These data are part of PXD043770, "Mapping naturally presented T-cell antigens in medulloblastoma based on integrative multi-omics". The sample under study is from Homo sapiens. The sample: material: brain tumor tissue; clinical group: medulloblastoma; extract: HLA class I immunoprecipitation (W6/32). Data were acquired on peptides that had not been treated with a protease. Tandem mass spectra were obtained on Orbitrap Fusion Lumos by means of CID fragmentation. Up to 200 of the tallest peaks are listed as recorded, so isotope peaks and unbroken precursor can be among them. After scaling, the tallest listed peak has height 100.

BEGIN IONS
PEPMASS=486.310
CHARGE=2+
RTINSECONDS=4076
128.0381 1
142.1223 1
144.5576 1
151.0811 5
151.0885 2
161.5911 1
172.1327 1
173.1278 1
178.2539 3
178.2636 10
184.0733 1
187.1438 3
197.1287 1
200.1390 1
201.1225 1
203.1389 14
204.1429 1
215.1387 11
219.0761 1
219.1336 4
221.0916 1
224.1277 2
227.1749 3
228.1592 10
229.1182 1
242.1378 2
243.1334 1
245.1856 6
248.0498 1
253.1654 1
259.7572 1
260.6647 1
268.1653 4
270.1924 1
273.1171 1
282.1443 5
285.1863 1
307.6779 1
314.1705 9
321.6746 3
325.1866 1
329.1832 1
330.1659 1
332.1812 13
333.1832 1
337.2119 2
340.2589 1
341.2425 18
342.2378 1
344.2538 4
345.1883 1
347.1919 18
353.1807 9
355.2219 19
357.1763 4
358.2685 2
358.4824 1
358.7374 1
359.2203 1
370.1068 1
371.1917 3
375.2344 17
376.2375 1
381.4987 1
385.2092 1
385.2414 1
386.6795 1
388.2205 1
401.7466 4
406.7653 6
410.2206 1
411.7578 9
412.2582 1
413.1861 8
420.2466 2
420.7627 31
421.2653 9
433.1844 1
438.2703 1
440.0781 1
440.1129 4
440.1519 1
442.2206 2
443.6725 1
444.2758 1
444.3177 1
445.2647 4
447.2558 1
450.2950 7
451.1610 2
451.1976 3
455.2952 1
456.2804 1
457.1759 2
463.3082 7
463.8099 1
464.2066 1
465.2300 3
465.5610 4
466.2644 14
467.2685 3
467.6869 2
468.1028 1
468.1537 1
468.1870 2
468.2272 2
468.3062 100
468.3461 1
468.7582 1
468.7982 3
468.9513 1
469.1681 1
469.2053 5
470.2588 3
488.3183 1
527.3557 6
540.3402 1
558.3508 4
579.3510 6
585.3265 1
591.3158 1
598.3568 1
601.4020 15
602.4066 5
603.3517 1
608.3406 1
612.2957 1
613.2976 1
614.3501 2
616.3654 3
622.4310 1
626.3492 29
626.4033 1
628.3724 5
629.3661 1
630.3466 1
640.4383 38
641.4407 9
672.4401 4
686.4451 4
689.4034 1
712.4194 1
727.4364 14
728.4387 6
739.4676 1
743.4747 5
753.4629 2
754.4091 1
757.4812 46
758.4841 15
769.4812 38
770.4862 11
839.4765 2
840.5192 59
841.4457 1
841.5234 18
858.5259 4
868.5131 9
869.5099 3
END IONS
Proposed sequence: LTAKILEAL (99%)
Chemical formula: C45H82N10O13 | Bond coverage: 8 of 8 | From protein: Phosphatidylinositol 3,4,5-trisphosphate-dependent Rac exchanger 2 protein (PREX2, Q70Z35) | Organism: Homo sapiens | Precursor neutral mass: 970.605 Da | Order not shown by the fragments: none
Peak annotations: y2 at 203.14; y3 at 332.18; y4 at 445.26; y5 at 558.35; y6 at 686.45; y7 at 757.48; y8 at 858.53; b2 at 215.14; b5 at 527.36; b6 at 640.44; b7 at 769.48; b7++ at 385.24; b8 at 840.52; b8++ at 420.76; y3-H2O at 314.17; y5-H2O at 540.34; y7-H2O at 739.47; b2-H2O at 197.13; b3-H2O at 268.17; b6-H2O at 622.43; b8-H2O++ at 411.76; a2 at 187.14; y2 isotope at 204.14; y3 isotope at 333.18; b8-H2O++ isotope at 412.26; b8++ isotope at 421.27; b6 isotope at 641.44; y7 isotope at 758.48; b7 isotope at 770.49; b8 isotope at 841.52
Likely co-fragmented peptide: EVAALIRSL, charge 2, m/z 486.30; its peaks: y2 at 219.13; b2 at 229.12; b4 at 371.19; y3 at 375.23; y4 at 488.32; y5 at 601.40; y6 at 672.44; y7 at 743.47; b7 at 753.46